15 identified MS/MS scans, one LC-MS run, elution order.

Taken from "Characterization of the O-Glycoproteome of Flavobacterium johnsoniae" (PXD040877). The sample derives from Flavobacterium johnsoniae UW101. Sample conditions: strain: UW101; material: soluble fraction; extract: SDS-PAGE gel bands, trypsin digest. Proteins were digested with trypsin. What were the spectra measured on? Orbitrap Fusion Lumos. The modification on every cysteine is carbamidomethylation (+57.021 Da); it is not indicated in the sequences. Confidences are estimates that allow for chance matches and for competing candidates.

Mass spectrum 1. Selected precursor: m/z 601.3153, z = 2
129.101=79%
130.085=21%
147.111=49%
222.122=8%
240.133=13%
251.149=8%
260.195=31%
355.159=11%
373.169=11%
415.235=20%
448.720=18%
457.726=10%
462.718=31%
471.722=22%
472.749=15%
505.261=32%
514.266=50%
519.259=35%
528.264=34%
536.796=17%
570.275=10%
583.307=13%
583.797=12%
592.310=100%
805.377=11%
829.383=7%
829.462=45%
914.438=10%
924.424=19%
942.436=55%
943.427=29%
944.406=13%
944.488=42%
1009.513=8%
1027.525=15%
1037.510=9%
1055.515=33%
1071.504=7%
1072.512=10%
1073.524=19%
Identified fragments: 147.111 = y1 +K; 260.195 = y2 +L; 829.462 = y6; 415.235 = y6++; 944.488 = y7 +D; 472.749 = y7++; 536.796 = y8++ +K; 373.169 = b3 +EKD; 805.377 = b6 +FRE; 942.436 = b7 +H; 471.722 = b7++; 1055.515 = b8 +L; 528.264 = b8++; 129.101 = y1-H2O; 130.085 = y1-NH3; 240.133 = b2-H2O; 355.159 = b3-H2O; 924.424 = b7-H2O; 462.718 = b7-H2O++; 1037.510 = b8-H2O; 519.259 = b8-H2O++; 914.438 = a7; 1027.525 = a8; 592.310 = precursor-H2O++; 251.149 = internal HL; 570.275 = internal FREH
What it could be:
1. EKDFREHLK (99%)
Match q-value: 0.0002 | Organism: Flavobacterium johnsoniae | Stretches of unproven order: F4-E6

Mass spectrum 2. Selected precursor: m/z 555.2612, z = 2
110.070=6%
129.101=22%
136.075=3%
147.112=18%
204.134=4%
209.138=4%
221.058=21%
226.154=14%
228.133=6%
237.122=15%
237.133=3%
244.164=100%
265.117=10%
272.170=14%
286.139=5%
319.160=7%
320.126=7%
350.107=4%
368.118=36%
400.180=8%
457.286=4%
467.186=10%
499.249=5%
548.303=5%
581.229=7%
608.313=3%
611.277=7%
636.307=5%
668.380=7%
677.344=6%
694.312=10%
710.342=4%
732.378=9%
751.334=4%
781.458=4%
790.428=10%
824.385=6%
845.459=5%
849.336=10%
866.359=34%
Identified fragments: 147.112 = y1 +K; 244.164 = y2 +P; 611.277 = y5 +HDD; 710.342 = y6 +V; 824.385 = y7 +N; 286.139 = b3 +GDL; 400.180 = b4 +N; 499.249 = b5 +V; 636.307 = b6 +H; 751.334 = b7 +D; 866.359 = b8 +D; 129.101 = y1-H2O; 226.154 = y2-H2O; 849.336 = b8-NH3; 608.313 = a6; 209.138 = internal VH-CO; 228.133 = internal LN; 237.133 = internal VH; 368.118 = internal HDD; 467.186 = internal VHDD; 110.070 = imm H
What it could be:
1. GDLNVHDDPK (99%)
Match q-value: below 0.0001 | Organism: Flavobacterium johnsoniae | Stretches of unproven order: G1-L3

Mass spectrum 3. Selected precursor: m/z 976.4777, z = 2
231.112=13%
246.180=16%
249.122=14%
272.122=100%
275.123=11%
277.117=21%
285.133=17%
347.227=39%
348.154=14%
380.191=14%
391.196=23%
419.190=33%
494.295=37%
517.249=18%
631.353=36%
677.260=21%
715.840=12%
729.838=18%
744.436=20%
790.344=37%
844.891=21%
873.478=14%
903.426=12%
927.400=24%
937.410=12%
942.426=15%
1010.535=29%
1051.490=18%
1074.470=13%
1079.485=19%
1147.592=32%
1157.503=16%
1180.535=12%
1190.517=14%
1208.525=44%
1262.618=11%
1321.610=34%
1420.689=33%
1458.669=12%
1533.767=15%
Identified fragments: 246.180 = y2 +VK; 347.227 = y3 +T; 494.295 = y4 +F; 631.353 = y5 +H; 744.436 = y6 +I; 873.478 = y7 +E; 1010.535 = y8 +H; 1147.592 = y9 +H; 1262.618 = y10 +D; 1420.689 = y12 +GT; 1533.767 = y13 +L; 272.122 = b3 +AAE; 419.190 = b4 +F; 942.426 = b9; 1079.485 = b10 +H; 1208.525 = b11 +E; 1321.610 = b12 +I; 1458.669 = b13 +H; 729.838 = b13++; 903.426 = b16++ +FTV; 1190.517 = b11-H2O; 844.891 = b15-H2O++; 391.196 = a4; 1051.490 = a10; 1180.535 = a11; 231.112 = internal FT-H2O; 249.122 = internal FT; 275.123 = internal HH; 277.117 = internal EF; 285.133 = internal HF; 348.154 = internal AEF; 380.191 = internal HEI; 517.249 = internal HHEI
What it could be:
1. AAEFLGTDHHEIHFTVK (99%)
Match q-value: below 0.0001 | Organism: Flavobacterium johnsoniae | Stretches of unproven order: A1-E3, G6-T7

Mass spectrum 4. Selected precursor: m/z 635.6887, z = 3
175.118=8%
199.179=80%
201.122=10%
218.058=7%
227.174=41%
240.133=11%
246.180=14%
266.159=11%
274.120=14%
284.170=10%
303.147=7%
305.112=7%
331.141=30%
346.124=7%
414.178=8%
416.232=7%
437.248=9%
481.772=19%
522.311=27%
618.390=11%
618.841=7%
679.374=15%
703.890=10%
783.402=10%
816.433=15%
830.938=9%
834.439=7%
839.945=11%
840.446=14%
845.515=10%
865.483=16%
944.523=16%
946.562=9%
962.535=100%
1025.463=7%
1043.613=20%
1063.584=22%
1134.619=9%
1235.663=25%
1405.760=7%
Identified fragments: 284.170 = y2 +HK; 865.483 = y7; 962.535 = y8 +P; 481.772 = y8++; 1063.584 = y9 +T; 1134.619 = y10 +A; 1235.663 = y11 +T; 1405.760 = y13 +GI; 783.402 = y14++ +C; 839.945 = y15++ +L; 227.174 = b2 +II; 266.159 = y2-H2O; 944.523 = y8-H2O; 830.938 = y15-H2O++; 199.179 = a2; 218.058 = internal CG; 274.120 = internal LC; 331.141 = internal LCG; 437.248 = internal PPNK; 679.374 = internal PPNKEI; 840.446 = y15++ isotope
What it could be:
1. IILCGITATPPNKEIHK (99%)
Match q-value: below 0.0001 | Organism: Flavobacterium johnsoniae | Stretches of unproven order: G5-I6, P11-I15, H16-K17

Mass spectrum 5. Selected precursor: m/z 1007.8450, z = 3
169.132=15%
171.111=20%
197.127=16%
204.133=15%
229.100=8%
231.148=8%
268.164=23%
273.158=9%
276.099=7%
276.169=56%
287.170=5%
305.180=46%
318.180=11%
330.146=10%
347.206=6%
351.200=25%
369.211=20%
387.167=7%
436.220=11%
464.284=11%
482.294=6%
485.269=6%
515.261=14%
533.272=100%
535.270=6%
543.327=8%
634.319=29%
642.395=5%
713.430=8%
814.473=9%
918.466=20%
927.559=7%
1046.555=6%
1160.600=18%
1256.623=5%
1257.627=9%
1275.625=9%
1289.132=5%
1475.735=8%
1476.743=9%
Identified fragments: 204.133 = y2 +GK; 305.180 = y3 +T; 436.220 = y4 +M; 533.272 = y5 +P; 634.319 = y6 +T; 918.466 = y9 +GNI; 1046.555 = y10 +K; 1160.600 = y11 +N; 1275.625 = y12 +D; 1475.735 = y14 +SL; 171.111 = b2 +VA; 318.180 = b3 +F; 543.327 = b5 +KP; 642.395 = b6 +V; 713.430 = b7 +A; 814.473 = b8 +T; 927.559 = b9 +I; 464.284 = b9++; 287.170 = y3-H2O; 515.261 = y5-H2O; 1257.627 = y12-H2O; 169.132 = internal PV-CO; 197.127 = internal PV; 229.100 = internal PM; 268.164 = internal PVA; 276.099 = internal M[+15.9949]Q; 276.169 = internal FK; 330.146 = internal TPM; 347.206 = internal AFK; 369.211 = internal PVAT; 387.167 = internal PMTG; 482.294 = internal PVATI; 1476.743 = y14 isotope
What it could be:
1. VAFKPVATIM[+15.9949]QTQDSLDNKGNITPMTGK (99%)
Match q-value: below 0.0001 | Organism: Flavobacterium johnsoniae | Stretches of unproven order: V1-A2, K4-P5, M10-D14, S15-L16, G20-I22, G27-K28

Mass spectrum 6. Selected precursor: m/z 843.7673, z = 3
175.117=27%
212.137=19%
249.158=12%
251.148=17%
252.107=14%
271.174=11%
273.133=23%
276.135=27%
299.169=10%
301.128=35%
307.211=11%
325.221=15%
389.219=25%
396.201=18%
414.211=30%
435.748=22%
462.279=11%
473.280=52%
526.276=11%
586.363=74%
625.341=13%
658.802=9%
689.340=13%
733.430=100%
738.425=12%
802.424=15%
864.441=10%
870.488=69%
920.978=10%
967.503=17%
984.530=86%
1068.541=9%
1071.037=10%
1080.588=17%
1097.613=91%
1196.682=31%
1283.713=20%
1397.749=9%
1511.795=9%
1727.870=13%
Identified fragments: 175.117 = y1 +R; 473.280 = y4 +GQI; 586.363 = y5 +L; 733.430 = y6 +F; 870.488 = y7 +H; 435.748 = y7++; 984.530 = y8 +N; 1097.613 = y9 +L; 1196.682 = y10 +V; 1283.713 = y11 +S; 1397.749 = y12 +N; 1511.795 = y13 +N; 1727.870 = y15 +SE; 864.441 = y15++; 920.978 = y16++ +I; 1071.037 = y18++ +HY; 276.135 = b2 +M[+15.9949]K; 389.219 = b3 +I; 526.276 = b4 +H; 689.340 = b5 +Y; 802.424 = b6 +I; 271.174 = y2-NH3; 967.503 = y8-NH3; 1080.588 = y9-NH3; 212.137 = b2-CH4SO; 325.221 = b3-CH4SO; 462.279 = b4-CH4SO; 625.341 = b5-CH4SO; 738.425 = b6-CH4SO; 1068.541 = b9-CH4SO; 658.802 = b11-NH3++; 251.148 = internal IH; 252.107 = internal NH; 273.133 = internal HY-CO; 299.169 = internal LGQ; 301.128 = internal HY; 414.211 = internal IHY
What it could be:
1. M[+15.9949]KIHYISENNSVLNHFLGQIR (99%)
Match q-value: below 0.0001 | Organism: Flavobacterium johnsoniae | Stretches of unproven order: M1-K2, S7-E8, G18-I20

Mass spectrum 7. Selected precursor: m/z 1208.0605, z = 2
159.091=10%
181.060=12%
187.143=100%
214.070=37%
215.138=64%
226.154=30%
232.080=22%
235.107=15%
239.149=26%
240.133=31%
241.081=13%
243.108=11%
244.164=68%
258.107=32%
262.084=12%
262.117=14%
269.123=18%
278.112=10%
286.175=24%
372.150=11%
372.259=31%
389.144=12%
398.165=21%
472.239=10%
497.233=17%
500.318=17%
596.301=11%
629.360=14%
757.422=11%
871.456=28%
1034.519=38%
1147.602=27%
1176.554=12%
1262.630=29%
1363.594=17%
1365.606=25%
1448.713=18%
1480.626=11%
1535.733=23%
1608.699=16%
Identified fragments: 244.164 = y2 +PK; 372.259 = y3 +K; 500.318 = y4 +Q; 629.360 = y5 +E; 757.422 = y6 +Q; 871.456 = y7 +N; 1034.519 = y8 +Y; 1147.602 = y9 +L; 1262.630 = y10 +D; 1448.713 = y11 +W; 1535.733 = y12 +S; 215.138 = b2 +TL; 286.175 = b3 +A; 472.239 = b5 +AD; 226.154 = y2-H2O; 1363.594 = b12-H2O; 187.143 = a2; 243.108 = internal NQ; 258.107 = internal QE; 262.084 = internal NM[+15.9949]; 262.117 = internal FN; 278.112 = internal YN; 372.150 = internal NQE; 389.144 = internal SWD; 159.091 = imm W
What it could be:
1. TLAADFNM[+15.9949]SWDLYNQEQKPK (99%)
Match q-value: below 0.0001 | Organism: Flavobacterium johnsoniae | Stretches of unproven order: T1-L2, A4-D5, F6-M8, P19-K20

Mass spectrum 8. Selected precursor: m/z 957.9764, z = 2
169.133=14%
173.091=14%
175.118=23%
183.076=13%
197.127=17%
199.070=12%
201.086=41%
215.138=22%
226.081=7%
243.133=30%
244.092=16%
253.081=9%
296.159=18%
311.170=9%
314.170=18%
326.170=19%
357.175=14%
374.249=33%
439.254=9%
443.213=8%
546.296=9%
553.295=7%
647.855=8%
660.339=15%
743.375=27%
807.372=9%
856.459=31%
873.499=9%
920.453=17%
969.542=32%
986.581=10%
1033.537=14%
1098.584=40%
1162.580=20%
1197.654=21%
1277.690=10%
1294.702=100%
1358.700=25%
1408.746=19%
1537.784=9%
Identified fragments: 175.118 = y1 +R; 374.249 = y3 +AK; 546.296 = y5 +GD; 660.339 = y6 +N; 807.372 = y7 +M[+15.9949]; 920.453 = y8 +L; 1033.537 = y9 +L; 1162.580 = y10 +E; 1358.700 = y12 +PV; 201.086 = b2 +EA; 314.170 = b3 +L; 443.213 = b4 +E; 743.375 = y7-CH4SO; 856.459 = y8-CH4SO; 969.542 = y9-CH4SO; 1098.584 = y10-CH4SO; 1197.654 = y11-CH4SO; 1294.702 = y12-CH4SO; 1408.746 = y13-CH4SO; 1537.784 = y14-CH4SO; 183.076 = b2-H2O; 296.159 = b3-H2O; 173.091 = a2; 244.092 = internal GDA; 311.170 = internal NPV; 326.170 = internal PVE; 357.175 = internal LEN; 439.254 = internal PVEL
What it could be:
1. EALENPVELLM[+15.9949]NGDAKR (99%)
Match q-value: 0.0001 | Organism: Flavobacterium johnsoniae | Stretches of unproven order: E1-A2, P6-V7, G13-D14, A15-K16

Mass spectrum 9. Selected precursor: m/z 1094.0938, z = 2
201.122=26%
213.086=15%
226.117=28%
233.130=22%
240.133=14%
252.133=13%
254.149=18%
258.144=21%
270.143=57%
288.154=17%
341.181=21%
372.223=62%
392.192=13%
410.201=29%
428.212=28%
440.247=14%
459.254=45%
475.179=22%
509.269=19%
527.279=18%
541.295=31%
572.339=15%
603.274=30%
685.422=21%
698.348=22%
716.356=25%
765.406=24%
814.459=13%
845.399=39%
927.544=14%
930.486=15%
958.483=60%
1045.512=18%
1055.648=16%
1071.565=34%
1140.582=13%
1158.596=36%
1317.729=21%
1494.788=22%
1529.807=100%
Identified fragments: 372.223 = y3 +PQK; 459.254 = y4 +S; 572.339 = y5 +I; 685.422 = y6 +I; 814.459 = y7 +E; 927.544 = y8 +I; 1055.648 = y9 +K; 1317.729 = y11 +FD; 1529.807 = y13 +PD; 765.406 = y13++; 201.122 = b2 +IS; 288.154 = b3 +S; 258.144 = y2-NH3; 270.143 = b3-H2O; 440.247 = b5-H2O; 541.295 = b6-H2O; 213.086 = internal PD; 226.117 = internal PQ; 475.179 = internal PDFD; 603.274 = internal PDFDK; 716.356 = internal PDFDKI
What it could be:
1. ISSLGTVPDFDKIEIISPQK (99%)
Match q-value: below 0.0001 | Organism: Flavobacterium johnsoniae | Stretches of unproven order: I1-S2, L4-V7, P8-D9, F10-D11, P18-K20

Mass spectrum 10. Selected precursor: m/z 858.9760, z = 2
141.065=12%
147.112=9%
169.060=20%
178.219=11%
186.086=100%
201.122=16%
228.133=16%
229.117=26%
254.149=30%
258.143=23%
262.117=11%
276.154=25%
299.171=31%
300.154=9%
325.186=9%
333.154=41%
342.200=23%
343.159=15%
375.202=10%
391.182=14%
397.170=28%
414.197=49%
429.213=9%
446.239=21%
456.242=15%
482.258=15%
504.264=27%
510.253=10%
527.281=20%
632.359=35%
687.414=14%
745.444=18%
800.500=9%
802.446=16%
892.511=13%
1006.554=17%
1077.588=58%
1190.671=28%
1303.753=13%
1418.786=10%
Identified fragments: 147.112 = y1 +K; 276.154 = y2 +E; 391.182 = y3 +D; 504.264 = y4 +L; 632.359 = y5 +K; 745.444 = y6 +L; 892.511 = y7 +F; 1006.554 = y8 +N; 1077.588 = y9 +A; 1190.671 = y10 +I; 1303.753 = y11 +L; 1418.786 = y12 +D; 186.086 = b2 +AN; 299.171 = b3 +L; 414.197 = b4 +D; 527.281 = b5 +L; 258.143 = y2-H2O; 169.060 = b2-NH3; 397.170 = b4-NH3; 510.253 = b5-NH3; 201.122 = internal LD-CO; 228.133 = internal NL; 229.117 = internal LD; 262.117 = internal NF; 333.154 = internal ANF; 342.200 = internal LDL; 343.159 = internal NLD; 375.202 = internal NFL; 446.239 = internal IANF; 456.242 = internal NLDL
What it could be:
1. ANLDLIANFLKLDEK (99%)
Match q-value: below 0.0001 | Organism: Flavobacterium johnsoniae | Stretches of unproven order: A1-N2

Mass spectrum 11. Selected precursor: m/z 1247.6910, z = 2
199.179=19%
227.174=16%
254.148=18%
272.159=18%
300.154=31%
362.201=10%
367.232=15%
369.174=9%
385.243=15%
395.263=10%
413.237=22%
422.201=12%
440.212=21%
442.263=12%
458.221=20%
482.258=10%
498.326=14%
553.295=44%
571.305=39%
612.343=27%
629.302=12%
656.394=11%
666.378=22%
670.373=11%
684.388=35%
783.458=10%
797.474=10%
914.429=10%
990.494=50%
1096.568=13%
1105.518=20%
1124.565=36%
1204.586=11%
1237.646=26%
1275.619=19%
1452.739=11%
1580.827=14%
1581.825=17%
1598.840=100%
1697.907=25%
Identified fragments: 362.201 = y3 +TNK; 612.343 = y5 +HI; 990.494 = y9; 1105.518 = y10 +D; 1204.586 = y11 +V; 1275.619 = y12 +A; 1598.840 = y15 +PII; 1697.907 = y16 +V; 227.174 = b2 +LI; 413.237 = b4 +EG; 684.388 = b7 +LSA; 797.474 = b8 +I; 1580.827 = y15-H2O; 1581.825 = y15-NH3; 666.378 = b7-H2O; 199.179 = a2; 385.243 = a4; 656.394 = a7; 254.148 = internal LSA-H2O; 272.159 = internal LSA; 300.154 = internal IEG; 395.263 = internal PIIA
What it could be:
1. LIEGLSAIVPIIAVDGGTYHITNK (90%)
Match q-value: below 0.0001 | Organism: Flavobacterium johnsoniae | Stretches of unproven order: E3-G4, L5-A7, P10-I12, G16-Y19, H20-I21, T22-K24

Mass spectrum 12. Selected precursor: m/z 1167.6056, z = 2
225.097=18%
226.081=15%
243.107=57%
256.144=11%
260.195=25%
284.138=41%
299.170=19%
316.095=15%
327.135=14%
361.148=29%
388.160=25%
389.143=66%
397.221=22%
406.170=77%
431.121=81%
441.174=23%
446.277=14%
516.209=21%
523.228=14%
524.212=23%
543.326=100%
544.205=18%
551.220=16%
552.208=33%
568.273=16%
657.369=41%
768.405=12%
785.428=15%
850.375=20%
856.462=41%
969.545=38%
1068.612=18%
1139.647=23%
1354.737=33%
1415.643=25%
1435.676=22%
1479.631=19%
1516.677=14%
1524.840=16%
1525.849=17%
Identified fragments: 260.195 = y2 +LK; 446.277 = y3 +W; 543.326 = y4 +P; 657.369 = y5 +N; 785.428 = y6 +Q; 856.462 = y7 +A; 969.545 = y8 +L; 1068.612 = y9 +V; 1139.647 = y10 +A; 1354.737 = y12 +SQ; 1524.840 = y14 +GL; 243.107 = b2 +QN; 406.170 = b3 +Y; 768.405 = y6-NH3; 225.097 = b2-H2O; 226.081 = b2-NH3; 388.160 = b3-H2O; 389.143 = b3-NH3; 551.220 = b4-H2O; 552.208 = b4-NH3; 850.375 = b7-NH3; 256.144 = internal PW-CO; 284.138 = internal PW; 299.170 = internal IQG; 327.135 = internal YY; 397.221 = internal PWL; 441.174 = internal NYY; 568.273 = internal YYIQ; 1525.849 = y14 isotope
What it could be:
1. QNYYIQGLSQAVLAQNPWLK (99%)
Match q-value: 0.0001 | Organism: Flavobacterium johnsoniae | Stretches of unproven order: Q1-N2, Y4-Q6, G7-L8, S9-Q10, L19-K20

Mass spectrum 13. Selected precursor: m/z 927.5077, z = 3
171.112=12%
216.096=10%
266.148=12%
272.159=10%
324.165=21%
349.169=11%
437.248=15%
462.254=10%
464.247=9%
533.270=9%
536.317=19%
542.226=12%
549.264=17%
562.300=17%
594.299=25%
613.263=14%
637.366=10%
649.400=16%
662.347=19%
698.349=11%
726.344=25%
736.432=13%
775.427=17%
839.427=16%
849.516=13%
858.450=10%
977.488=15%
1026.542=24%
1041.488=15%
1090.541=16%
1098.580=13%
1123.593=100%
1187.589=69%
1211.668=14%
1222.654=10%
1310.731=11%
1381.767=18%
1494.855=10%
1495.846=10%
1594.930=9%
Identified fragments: 349.169 = y3 +SDK; 462.254 = y4 +L; 1090.541 = y10; 1187.589 = y11 +P; 594.299 = y11++; 171.112 = b2 +LG; 1381.767 = b13; 1494.855 = b14 +L; 858.450 = y8-CH4SO; 1026.542 = y10-CH4SO; 1123.593 = y11-CH4SO; 562.300 = y11-CH4SO++; 1222.654 = y12-CH4SO; 266.148 = internal PPA; 272.159 = internal GLT; 324.165 = internal VSH; 437.248 = internal LVSH; 542.226 = internal PPAM[+15.9949]E; 613.263 = internal PPAM[+15.9949]EA; 1495.846 = b14 isotope
What it could be:
1. LGLTNFSLLVSHVLVPPAM[+15.9949]EAILSDK (90%)
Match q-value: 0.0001 | Organism: Flavobacterium johnsoniae | Stretches of unproven order: L1-G2, L3-V13, P17-I22, S24-K26

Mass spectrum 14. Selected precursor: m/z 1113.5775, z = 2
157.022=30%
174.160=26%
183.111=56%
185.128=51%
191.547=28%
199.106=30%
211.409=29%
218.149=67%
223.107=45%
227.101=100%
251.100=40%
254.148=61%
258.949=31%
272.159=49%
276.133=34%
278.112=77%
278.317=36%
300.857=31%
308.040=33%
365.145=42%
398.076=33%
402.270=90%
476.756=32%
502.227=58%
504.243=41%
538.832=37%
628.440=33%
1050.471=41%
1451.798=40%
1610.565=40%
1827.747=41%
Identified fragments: 218.149 = y2 +AK; 402.270 = y4 +AI; 628.440 = y6 +LI; 1451.798 = y12; 185.128 = b2 +IA; 272.159 = b3 +S; 254.148 = b3-H2O; 365.145 = internal SYN; 502.227 = internal PEFQ
What it could be:
1. IASYNPEFQFNTWLIAIAK (90%)
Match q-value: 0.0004 | Organism: Flavobacterium johnsoniae | Stretches of unproven order: I1-A2, Y4-E7, F8-W13, A16-I17, A18-K19

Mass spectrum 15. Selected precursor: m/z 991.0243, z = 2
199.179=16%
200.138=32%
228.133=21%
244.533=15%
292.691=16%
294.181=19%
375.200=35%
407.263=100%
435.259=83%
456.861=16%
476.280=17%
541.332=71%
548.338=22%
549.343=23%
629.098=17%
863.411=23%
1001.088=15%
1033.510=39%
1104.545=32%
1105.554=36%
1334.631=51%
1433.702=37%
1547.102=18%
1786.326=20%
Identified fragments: 476.280 = y4; 863.411 = y7 +EEE; 1033.510 = y9 +GL; 1104.545 = y10 +A; 1334.631 = y12 +TE; 1433.702 = y13 +V; 435.259 = b4; 548.338 = b5 +L; 294.181 = a3; 407.263 = a4; 1105.554 = y10 isotope
What it could be:
1. [-17.0265]-QPIILVTEAGLEEETVTR (90%)
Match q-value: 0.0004 | Organism: Flavobacterium johnsoniae | Stretches of unproven order: Q1-I4, T7-E8, G10-L11, T15-R18